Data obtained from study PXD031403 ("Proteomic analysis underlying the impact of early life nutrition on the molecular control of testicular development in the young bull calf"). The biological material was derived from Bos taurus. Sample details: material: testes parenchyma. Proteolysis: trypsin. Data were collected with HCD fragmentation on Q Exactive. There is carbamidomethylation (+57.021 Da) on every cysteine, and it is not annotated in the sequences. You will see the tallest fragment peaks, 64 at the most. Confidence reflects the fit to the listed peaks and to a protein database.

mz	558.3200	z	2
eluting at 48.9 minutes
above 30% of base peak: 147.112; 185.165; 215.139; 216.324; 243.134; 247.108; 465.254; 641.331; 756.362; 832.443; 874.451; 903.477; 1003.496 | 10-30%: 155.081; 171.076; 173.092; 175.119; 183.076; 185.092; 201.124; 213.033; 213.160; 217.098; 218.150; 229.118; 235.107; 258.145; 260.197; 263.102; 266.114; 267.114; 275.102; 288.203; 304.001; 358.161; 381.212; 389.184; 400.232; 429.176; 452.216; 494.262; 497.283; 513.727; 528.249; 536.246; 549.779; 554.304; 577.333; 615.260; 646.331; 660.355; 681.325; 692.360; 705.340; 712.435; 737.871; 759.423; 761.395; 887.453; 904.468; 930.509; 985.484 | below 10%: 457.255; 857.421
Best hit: LVAATGELDVK
Match confidence: 99%
Mods: none; Elemental formula: C49H86N12O17; Theoretical neutral mass: 1114.6234 Da; Error: +1.8 ppm; Share of listed intensity explained: 17%; Bond coverage: 5 of 10; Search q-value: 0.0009; Protein's organism: Bos taurus; Neutral mass: 1114.625 Da; Order not fixed by the main ion series: L1-V2, G6-V10
Peak assignments: 147.112: y1, 185.165: a2, 213.160: b2, 381.212: y7^2, 660.355: y6, 761.395: y7, 832.443: y8, 903.477: y9